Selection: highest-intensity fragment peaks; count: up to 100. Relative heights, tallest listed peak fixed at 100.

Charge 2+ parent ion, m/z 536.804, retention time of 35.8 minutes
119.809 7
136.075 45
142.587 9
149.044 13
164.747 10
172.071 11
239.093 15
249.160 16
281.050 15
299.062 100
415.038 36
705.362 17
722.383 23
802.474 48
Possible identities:
- NGVIELGVGSK | 60%
Observed mass: 1071.593 Da
Explained peaks:
b2: 172.07
y8: 802.47

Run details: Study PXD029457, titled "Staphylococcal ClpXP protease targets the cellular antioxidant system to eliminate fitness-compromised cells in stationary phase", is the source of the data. The specimen is from Staphylococcus aureus. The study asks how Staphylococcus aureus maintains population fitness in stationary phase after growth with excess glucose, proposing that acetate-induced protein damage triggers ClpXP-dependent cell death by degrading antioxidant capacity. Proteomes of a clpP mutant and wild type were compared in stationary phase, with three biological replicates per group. For digestion, trypsin was used. Instrument = Orbitrap Fusion Lumos.